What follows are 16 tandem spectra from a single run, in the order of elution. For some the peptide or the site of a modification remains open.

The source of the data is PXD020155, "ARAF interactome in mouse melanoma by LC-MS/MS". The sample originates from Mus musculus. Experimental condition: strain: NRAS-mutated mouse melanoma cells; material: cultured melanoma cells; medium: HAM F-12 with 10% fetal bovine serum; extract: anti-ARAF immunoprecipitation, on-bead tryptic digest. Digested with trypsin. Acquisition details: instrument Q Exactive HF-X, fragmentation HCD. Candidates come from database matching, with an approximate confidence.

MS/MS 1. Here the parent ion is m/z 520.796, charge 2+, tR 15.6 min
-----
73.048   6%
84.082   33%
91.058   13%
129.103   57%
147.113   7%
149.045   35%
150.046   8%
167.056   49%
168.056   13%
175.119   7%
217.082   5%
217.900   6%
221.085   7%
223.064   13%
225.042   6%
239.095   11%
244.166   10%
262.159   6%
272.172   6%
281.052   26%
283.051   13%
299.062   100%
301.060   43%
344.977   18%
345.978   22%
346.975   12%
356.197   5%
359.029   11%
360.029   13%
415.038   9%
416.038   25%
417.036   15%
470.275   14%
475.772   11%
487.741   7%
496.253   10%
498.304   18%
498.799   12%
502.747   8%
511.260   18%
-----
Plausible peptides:
#1 TPADQKKPR - probable, 90%
Intensity explained: 8%; Taxon: Mus musculus; Precursor neutral mass: 1039.577 Da
Explained peaks: y1 at 175.119; y2 at 272.172; y8^2 at 470.275; K-NH3 immonium at 84.082

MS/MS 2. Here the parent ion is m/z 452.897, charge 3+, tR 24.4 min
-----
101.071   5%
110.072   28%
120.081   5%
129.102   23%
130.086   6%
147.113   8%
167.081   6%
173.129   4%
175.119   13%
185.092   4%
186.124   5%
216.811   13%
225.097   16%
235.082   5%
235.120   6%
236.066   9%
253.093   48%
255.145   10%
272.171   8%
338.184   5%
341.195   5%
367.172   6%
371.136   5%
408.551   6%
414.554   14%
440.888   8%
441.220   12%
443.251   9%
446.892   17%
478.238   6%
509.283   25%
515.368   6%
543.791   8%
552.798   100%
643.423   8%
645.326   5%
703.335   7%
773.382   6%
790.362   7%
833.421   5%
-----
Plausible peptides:
#1 DHSGFRGNTIPR - probable, 90%
Intensity explained: 60%; Taxon: Mus musculus; Precursor neutral mass: 1355.669 Da
Explained peaks: y1 at 175.119; y2 at 272.171; y9^2 at 509.283; y10^2 at 552.798; y11^3 at 414.554; b2 at 253.093; y2-NH3 at 255.145; y10-H2O^2 at 543.791; b2-H2O at 235.082; a2 at 225.097; precursor-H2O^3 at 446.892; H immonium at 110.072; F immonium at 120.081

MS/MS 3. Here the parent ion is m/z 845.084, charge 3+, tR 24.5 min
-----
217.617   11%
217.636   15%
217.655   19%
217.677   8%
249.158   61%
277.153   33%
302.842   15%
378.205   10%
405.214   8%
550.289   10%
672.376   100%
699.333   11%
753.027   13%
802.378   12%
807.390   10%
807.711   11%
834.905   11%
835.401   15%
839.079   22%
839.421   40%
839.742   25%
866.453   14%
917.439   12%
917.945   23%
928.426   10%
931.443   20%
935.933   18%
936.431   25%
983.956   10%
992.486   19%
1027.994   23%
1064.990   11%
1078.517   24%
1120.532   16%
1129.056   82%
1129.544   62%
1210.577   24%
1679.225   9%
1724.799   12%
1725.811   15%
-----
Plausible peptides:
#1 IYTTALSDRDQAGSSTGHPASRNK - probable, 90%
Intensity explained: 71%; Taxon: Mus musculus; Precursor neutral mass: 2532.230 Da
Explained peaks: y6 at 672.376; y8 at 866.453; y16^2 at 834.905; y18^2 at 935.933; y19^2 at 992.486; y20^2 at 1027.994; y21^2 at 1078.517; y22^2 at 1129.056; y22^3 at 753.027; y23^2 at 1210.577; y23^3 at 807.390; b2 at 277.153; b3 at 378.205; b5 at 550.289; b17 at 1724.799; b18^2 at 931.443; y19-NH3^2 at 983.956; y22-NH3^2 at 1120.532; a2 at 249.158; precursor-H2O^3 at 839.079; precursor-NH3^3 at 839.421; y16^2 M+1 at 835.401; y18^2 M+1 at 936.431; b17 M+1 at 1725.811

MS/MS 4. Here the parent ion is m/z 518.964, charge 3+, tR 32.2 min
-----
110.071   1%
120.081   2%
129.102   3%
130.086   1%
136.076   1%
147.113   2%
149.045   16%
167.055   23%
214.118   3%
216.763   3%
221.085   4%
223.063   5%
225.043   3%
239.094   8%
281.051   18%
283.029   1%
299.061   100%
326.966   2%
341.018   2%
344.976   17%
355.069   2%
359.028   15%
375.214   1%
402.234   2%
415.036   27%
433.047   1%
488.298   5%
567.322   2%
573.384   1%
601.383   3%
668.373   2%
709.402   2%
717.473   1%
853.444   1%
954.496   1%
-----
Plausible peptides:
#1 RAFIITGQTYTRK - probable, 90%
Intensity explained: 9%; Taxon: Mus musculus; Precursor neutral mass: 1553.870 Da
Explained peaks: y1 at 147.113; y4 at 567.322; y5 at 668.373; y8 at 954.496; b3 at 375.214; b4 at 488.298; b5 at 601.383; y1-H2O at 129.102; y1-NH3 at 130.086; a5 at 573.384; F immonium at 120.081; Y immonium at 136.076

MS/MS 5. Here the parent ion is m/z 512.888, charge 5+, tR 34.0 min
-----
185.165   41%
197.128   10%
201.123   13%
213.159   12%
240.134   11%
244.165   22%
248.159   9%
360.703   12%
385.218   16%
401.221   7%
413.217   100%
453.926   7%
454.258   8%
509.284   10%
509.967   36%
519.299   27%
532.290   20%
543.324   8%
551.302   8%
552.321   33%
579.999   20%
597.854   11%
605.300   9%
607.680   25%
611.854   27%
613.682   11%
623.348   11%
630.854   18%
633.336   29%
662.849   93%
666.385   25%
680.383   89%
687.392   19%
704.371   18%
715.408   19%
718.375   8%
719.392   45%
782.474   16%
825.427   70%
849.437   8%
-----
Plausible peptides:
#1 ARQITNTRPLAHPVVTTATFHTK - probable, 90%
Intensity explained: 31%; Taxon: Mus musculus; Precursor neutral mass: 2559.404 Da
Explained peaks: y2 at 248.159; y3 at 385.218; y4 at 532.290; y5 at 633.336; y6 at 704.371; y11^3 at 401.221; b11^2 at 611.854; b12^2 at 680.383; b12^3 at 453.926; b14^3 at 519.299; b15^3 at 552.321; precursor-H2O^5 at 509.284; b12^3 M+1 at 454.258

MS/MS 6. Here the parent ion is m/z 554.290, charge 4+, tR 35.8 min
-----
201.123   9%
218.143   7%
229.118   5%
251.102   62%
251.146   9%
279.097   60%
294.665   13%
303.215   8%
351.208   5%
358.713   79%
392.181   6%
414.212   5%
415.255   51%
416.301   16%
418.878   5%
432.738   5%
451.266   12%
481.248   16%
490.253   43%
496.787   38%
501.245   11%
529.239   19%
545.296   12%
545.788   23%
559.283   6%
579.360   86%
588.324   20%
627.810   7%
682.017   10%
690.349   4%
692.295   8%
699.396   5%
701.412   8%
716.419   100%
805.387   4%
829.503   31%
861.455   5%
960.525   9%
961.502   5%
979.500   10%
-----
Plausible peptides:
#1 GINARYVSVHVDNSRDLGNK - possible, 60%
Precursor neutral mass: 2213.131 Da
Explained peaks: y10^2 at 559.283; y11^2 at 627.810; y11^3 at 418.878; y18^3 at 682.017; b8 at 861.455; b9 at 960.525
Probable second peptide in the scan: DYLHYIRK/2 at m/z 554.30, with b2 at 279.097; y2 at 303.215; b3 at 392.181; y3 at 416.301; b4 at 529.239; y4 at 579.360; y5 at 716.419; b6 at 805.387; y6 at 829.503

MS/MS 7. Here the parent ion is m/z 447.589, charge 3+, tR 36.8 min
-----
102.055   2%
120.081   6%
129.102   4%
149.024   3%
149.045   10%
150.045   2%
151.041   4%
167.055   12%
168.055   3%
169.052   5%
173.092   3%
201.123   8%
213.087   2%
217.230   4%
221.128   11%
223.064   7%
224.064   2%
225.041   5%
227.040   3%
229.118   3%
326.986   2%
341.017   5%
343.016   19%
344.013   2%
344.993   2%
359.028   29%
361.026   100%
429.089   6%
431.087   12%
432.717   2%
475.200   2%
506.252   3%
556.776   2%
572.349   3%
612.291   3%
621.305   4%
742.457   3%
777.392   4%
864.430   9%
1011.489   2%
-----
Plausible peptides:
#1 AELEGVAVTAPRK - possible, 60%
Precursor neutral mass: 1339.745 Da
Explained peaks: y5 at 572.349; y7 at 742.457; y1-H2O at 129.102; a2 at 173.092; E immonium at 102.055

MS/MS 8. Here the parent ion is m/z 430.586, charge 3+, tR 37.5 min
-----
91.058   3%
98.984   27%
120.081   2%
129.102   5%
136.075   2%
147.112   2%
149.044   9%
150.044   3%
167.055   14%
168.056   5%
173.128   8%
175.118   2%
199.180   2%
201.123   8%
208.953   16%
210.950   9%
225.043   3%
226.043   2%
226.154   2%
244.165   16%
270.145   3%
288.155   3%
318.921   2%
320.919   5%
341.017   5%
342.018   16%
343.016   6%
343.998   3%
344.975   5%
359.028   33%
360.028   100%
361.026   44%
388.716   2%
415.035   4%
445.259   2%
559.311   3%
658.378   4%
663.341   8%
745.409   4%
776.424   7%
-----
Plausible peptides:
#1 LSSLIIGSSKER - probable, 90%
Intensity explained: 11%; Taxon: Mus musculus; Precursor neutral mass: 1288.736 Da
Explained peaks: y1 at 175.118; y6 at 663.341; y7 at 776.424; y7^2 at 388.716; y8^2 at 445.259; b2 at 201.123; b3 at 288.155; b3-H2O at 270.145; a2 at 173.128

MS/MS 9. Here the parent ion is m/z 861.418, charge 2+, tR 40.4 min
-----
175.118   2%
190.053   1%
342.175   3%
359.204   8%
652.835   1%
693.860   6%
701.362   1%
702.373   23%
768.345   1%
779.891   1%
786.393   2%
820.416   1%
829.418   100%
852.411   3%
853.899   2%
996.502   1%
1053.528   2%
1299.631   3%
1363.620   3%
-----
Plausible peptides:
#1 (ac)-M(ox)EPPRGPPVSGAEPSR - probable, 90%
Intensity explained: 94%; Taxon: Mus musculus; Precursor neutral mass: 1720.821 Da
Explained peaks: y1 at 175.118; y3 at 359.204; y10 at 996.502; y11 at 1053.528; y14^2 at 702.373; b1 at 190.053; b13 at 1363.620; y3-NH3 at 342.175; y14-NH3^2 at 693.860; b13-CH4SO at 1299.631; precursor-CH4SO^2 at 829.418; precursor-H2O^2 at 852.411

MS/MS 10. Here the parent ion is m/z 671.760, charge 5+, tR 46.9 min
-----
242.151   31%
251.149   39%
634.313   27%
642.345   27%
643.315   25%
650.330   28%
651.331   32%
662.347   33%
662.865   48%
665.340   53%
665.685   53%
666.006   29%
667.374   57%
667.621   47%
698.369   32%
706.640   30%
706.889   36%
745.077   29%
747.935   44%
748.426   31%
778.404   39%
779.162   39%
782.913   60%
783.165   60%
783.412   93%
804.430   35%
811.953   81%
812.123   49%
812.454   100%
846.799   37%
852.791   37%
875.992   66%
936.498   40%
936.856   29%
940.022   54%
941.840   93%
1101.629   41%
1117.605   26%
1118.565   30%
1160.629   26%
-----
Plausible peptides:
#1 LIGTM(ox)PGIHVSPEQQQQQLHSLREQVRTK - probable, 90%
Intensity explained: 32%; Taxon: Mus musculus; Precursor neutral mass: 3353.764 Da
Explained peaks: y12^2 at 747.935; y13^2 at 811.953; y14^2 at 875.992; y15^2 at 940.022; y18^3 at 745.077; y19^2 at 1160.629; y21^3 at 852.791; y24^3 at 941.840; b9 at 936.498; y13^2 M+1 at 812.454

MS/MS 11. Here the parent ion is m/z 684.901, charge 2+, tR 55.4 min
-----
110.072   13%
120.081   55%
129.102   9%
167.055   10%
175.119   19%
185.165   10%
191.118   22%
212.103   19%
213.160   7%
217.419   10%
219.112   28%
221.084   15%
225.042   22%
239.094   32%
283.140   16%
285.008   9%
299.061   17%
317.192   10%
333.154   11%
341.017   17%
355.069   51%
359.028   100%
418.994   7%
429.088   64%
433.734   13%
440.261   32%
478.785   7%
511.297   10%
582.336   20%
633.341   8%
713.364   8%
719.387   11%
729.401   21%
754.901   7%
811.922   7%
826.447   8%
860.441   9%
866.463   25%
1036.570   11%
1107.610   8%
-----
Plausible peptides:
#1 LVAELLGRAEAAR - probable, 90%
Intensity explained: 9%; Taxon: Mus musculus; Precursor neutral mass: 1367.787 Da
Explained peaks: y1 at 175.119; y3 at 317.192; y9^2 at 478.785; b2 at 213.160; y7-NH3 at 713.364; y8-NH3 at 826.447; a2 at 185.165

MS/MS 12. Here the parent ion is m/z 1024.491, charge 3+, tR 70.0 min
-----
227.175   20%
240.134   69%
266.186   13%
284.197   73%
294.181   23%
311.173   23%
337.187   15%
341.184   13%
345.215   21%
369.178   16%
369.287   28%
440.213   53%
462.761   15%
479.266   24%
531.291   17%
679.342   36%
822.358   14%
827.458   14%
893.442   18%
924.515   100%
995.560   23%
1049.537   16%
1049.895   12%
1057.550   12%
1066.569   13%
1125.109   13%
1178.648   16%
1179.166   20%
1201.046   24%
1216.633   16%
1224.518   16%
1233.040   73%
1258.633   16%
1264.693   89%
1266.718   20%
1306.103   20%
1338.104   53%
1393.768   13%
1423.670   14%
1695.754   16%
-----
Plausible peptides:
#1 LLGLPLPEQGDQDGSQEEEM(ox)SSLEKPTK - probable, 90%
Intensity explained: 29%; Taxon: Mus musculus; Precursor neutral mass: 3070.451 Da
Explained peaks: y3 at 345.215; y12 at 1423.670; y15 at 1695.754; y22^2 at 1233.040; y24^2 at 1338.104; b2 at 227.175; b3 at 284.197; y22-NH3^2 at 1224.518; y24-CH4SO^2 at 1306.103; b3-H2O at 266.186

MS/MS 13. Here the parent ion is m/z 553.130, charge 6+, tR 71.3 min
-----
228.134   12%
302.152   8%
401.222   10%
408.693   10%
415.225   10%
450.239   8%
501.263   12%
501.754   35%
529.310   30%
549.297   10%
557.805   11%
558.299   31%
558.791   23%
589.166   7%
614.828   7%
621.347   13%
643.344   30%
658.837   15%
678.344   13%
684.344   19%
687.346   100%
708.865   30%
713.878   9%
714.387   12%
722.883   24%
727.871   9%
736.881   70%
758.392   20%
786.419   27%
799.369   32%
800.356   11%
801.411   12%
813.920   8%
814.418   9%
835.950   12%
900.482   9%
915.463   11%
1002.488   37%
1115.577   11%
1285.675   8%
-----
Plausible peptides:
#1 IRHVDAHATLSDGVVVQVMGLLSNSGQPERK - confident, 99%
Intensity explained: 82%; Taxon: Mus musculus; Precursor neutral mass: 3312.736 Da
Explained peaks: y4 at 529.310; y6 at 714.387; y7 at 801.411; y7^2 at 401.222; y8 at 915.463; y9 at 1002.488; y9^2 at 501.754; y10 at 1115.577; y10^2 at 558.299; y11^2 at 614.828; y12 at 1285.675; y12^2 at 643.344; y13^2 at 708.865; y14^2 at 758.392; b5 at 621.347; b7^2 at 415.225; b8 at 900.482; b9^2 at 501.263; b10^2 at 557.805; b12^2 at 658.837; b13^2 at 687.346; b14^2 at 736.881; b15^2 at 786.419; b16^2 at 835.950; y15-NH3^2 at 813.920; b10-NH3^2 at 549.297; b13-H2O^2 at 678.344; b14-H2O^2 at 727.871; int(VQ) at 228.134; int(MGL) at 302.152; y15-NH3^2 M+1 at 814.418

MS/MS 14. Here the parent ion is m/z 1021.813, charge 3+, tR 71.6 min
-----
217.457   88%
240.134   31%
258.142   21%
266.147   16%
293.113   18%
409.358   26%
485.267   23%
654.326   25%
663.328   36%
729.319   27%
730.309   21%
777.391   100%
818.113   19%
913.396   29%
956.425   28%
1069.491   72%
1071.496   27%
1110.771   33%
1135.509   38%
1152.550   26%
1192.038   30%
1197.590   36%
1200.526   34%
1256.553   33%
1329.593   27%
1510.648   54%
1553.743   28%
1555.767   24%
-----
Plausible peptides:
#1 IQDHFNSNIKQLDPEDMDEIEKIEY - probable, 90%
Intensity explained: 59%; Taxon: Mus musculus; Precursor neutral mass: 3062.417 Da
Explained peaks: y12 at 1510.648; b8 at 956.425; b9 at 1069.491; b10 at 1197.590; b11^2 at 663.328; b13 at 1553.743; b13^2 at 777.391; b19^2 at 1135.509; b20^2 at 1192.038; b21^2 at 1256.553; y2-H2O at 293.113; b11-H2O^2 at 654.326; int(EK-H2O) at 240.134; int(EK) at 258.142; int(KQLD) at 485.267

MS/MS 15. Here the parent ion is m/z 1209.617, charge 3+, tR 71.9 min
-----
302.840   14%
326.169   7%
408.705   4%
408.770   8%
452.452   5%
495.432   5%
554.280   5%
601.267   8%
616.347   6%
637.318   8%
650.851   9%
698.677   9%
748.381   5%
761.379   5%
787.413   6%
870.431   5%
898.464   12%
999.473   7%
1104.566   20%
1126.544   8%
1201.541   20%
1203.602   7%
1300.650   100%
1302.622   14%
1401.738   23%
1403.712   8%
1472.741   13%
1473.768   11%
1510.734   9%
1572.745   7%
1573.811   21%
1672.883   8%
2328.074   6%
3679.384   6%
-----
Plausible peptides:
#1 RQQENTIESDVPIDVETVTATPVPLYDNQKAR - probable, 90%
Intensity explained: 39%; Taxon: Mus musculus; Precursor neutral mass: 3625.829 Da
Explained peaks: y5 at 616.347; y9 at 1104.566; y11^2 at 650.851; y12 at 1401.738; y14 at 1573.811; y14^2 at 787.413; y15 at 1672.883; b7 at 870.431; b8 at 999.473; b10 at 1201.541; b10^2 at 601.267; b13 at 1510.734; precursor-H2O^3 at 1203.602; int(PID) at 326.169; int(PIDVE) at 554.280

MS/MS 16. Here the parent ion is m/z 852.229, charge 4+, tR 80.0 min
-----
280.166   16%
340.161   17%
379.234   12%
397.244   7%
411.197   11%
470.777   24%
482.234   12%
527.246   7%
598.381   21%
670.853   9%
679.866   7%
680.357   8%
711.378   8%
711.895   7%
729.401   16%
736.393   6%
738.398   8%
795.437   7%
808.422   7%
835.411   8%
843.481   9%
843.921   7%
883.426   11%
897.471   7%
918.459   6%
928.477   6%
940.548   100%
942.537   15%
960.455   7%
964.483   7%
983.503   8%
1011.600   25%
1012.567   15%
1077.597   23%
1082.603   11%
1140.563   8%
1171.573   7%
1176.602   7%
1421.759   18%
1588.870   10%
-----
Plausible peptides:
#1 VVQSFSTSKLPTTVLPISVPNQAAPSSAPVAIAK - probable, 90%
Intensity explained: 53%; Taxon: Mus musculus; Precursor neutral mass: 3404.887 Da
Explained peaks: y6 at 598.381; y9 at 843.481; y10 at 940.548; y10^2 at 470.777; y12 at 1082.603; y15 at 1421.759; y15^2 at 711.378; b9 at 964.483; b10 at 1077.597; b14^2 at 738.398; b15 at 1588.870; y17-H2O^2 at 795.437; b13-H2O^2 at 679.866; b13-NH3^2 at 680.357; b14-H2O^2 at 729.401